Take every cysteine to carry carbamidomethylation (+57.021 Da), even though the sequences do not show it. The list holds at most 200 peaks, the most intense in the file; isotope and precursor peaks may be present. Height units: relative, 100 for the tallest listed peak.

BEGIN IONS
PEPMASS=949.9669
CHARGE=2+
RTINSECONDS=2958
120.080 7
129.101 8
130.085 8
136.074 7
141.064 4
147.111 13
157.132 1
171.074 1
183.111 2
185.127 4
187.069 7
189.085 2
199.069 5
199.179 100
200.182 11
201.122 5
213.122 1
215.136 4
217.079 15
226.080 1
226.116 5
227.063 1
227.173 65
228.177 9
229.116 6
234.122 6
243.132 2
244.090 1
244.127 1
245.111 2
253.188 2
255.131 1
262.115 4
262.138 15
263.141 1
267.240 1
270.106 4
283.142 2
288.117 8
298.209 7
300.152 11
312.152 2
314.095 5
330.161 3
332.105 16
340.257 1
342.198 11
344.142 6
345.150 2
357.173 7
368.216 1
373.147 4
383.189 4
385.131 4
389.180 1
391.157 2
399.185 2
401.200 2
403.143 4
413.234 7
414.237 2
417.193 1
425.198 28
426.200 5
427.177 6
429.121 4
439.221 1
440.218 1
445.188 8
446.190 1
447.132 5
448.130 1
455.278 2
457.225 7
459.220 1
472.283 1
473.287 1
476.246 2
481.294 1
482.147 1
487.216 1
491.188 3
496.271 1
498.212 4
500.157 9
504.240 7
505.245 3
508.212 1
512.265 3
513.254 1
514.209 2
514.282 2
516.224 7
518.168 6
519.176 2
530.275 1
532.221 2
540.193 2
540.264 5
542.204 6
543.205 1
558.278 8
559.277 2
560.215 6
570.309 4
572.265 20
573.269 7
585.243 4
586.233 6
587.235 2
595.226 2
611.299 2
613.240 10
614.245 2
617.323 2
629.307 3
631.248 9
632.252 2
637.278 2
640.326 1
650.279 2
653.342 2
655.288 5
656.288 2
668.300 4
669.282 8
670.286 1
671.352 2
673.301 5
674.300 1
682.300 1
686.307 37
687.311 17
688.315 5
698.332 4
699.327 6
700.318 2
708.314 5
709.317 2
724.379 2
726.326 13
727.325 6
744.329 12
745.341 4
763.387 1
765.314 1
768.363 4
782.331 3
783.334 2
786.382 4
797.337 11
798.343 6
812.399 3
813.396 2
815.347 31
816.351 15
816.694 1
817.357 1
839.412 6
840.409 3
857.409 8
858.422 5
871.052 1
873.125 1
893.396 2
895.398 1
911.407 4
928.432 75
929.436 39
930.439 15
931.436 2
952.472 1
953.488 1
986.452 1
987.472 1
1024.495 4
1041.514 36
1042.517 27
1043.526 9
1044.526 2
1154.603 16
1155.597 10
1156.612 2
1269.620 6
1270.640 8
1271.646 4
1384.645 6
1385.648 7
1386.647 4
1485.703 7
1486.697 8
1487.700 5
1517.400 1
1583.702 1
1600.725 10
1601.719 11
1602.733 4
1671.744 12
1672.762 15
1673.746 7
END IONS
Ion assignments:
| m/z | ion |
|---|---|
| 147.111 | y1 +K |
| 262.138 | y2 +D |
| 425.198 | y3 +Y |
| 572.265 | y4 +F |
| 686.307 | y5 +N |
| 815.347 | y6 +E |
| 928.432 | y7 +L |
| 1041.514 | y8 +I |
| 1154.603 | y9 +L |
| 1269.620 | y10 +D |
| 1384.645 | y11 +D |
| 1485.703 | y12 +T |
| 1600.725 | y13 +D |
| 1671.744 | y14 +A |
| 227.173 | b2 +LL |
| 298.209 | b3 +A |
| 413.234 | b4 +D |
| 514.282 | b5 +T |
| 629.307 | b6 +D |
| 744.329 | b7 +D |
| 857.409 | b8 +L |
| 129.101 | y1-H2O |
| 130.085 | y1-NH3 |
| 244.127 | y2-H2O |
| 245.111 | y2-NH3 |
| 668.300 | y5-H2O |
| 669.282 | y5-NH3 |
| 797.337 | y6-H2O |
| 911.407 | y7-NH3 |
| 1024.495 | y8-NH3 |
| 1583.702 | y13-NH3 |
| 496.271 | b5-H2O |
| 611.299 | b6-H2O |
| 726.326 | b7-H2O |
| 839.412 | b8-H2O |
| 199.179 | a2 |
| 157.132 | internal LA-CO |
| 185.127 | internal LA |
| 187.069 | internal AD |
| 189.085 | internal DT-CO |
| 199.069 | internal DT-H2O |
| 201.122 | internal DL-CO |
| 215.136 | internal LE-CO |
| 217.079 | internal DT |
| 226.080 | internal EN-H2O |
| 229.116 | internal DL |
| 234.122 | internal NF-CO |
| 243.132 | internal LE |
| 244.090 | internal EN |
| 262.115 | internal NF |
| 270.106 | internal ADT-H2O |
| 288.117 | internal ADT |
| 300.152 | internal LAD |
| 314.095 | internal DTD-H2O |
| 332.105 | internal DTD |
| 340.257 | internal LIL |
| 342.198 | internal DLI |
| 344.142 | internal DDL |
| 357.173 | internal LEN |
| 373.147 | internal ENF-H2O |
| 391.157 | internal ENF |
| 401.200 | internal LADT |
| 403.143 | internal ADTD |
| 445.188 | internal TDDL |
| 447.132 | internal DTDD |
| 455.278 | internal DLIL |
| 457.225 | internal DDLI |
| 504.240 | internal LENF |
| 120.080 | imm F |
| 136.074 | imm Y |
| 200.182 | a2 iso1 |
| 228.177 | b2 iso1 |
| 263.141 | y2 iso1 |
| 414.237 | b4 iso1 |
| 426.200 | y3 iso1 |
| 446.190 | internal TDDL iso1 |
| 505.245 | internal LENF iso1 |
| 573.269 | y4 iso1 |
| 670.286 | y5-NH3 iso1 |
| 687.311 | y5 iso1 |
| 688.315 | y5 iso2 |
| 727.325 | b7-H2O iso1 |
| 798.343 | y6-H2O iso1 |
| 816.351 | y6 iso1 |
| 817.357 | y6 iso2 |
| 840.409 | b8-H2O iso1 |
| 929.436 | y7 iso1 |
| 930.439 | y7 iso2 |
| 931.436 | y7 iso3 |
| 1042.517 | y8 iso1 |
| 1043.526 | y8 iso2 |
| 1044.526 | y8 iso3 |
| 1155.597 | y9 iso1 |
| 1385.648 | y11 iso1 |
| 1386.647 | y11 iso2 |
| 1486.697 | y12 iso1 |
| 1487.700 | y12 iso2 |
| 1601.719 | y13 iso1 |
| 1602.733 | y13 iso2 |
Suggested sequence: LLADTDDLILENFYDK selected as M+1 - fairly confident
PTMs: none
Explained intensity: 77%
Organism: Homo sapiens
Observed mass: 1897.919 Da (M+1 peak)
Order taken from the database: none

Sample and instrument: Taxon: Homo sapiens. The proteins were cleaved with trypsin. MS/MS fragmentation: HCD.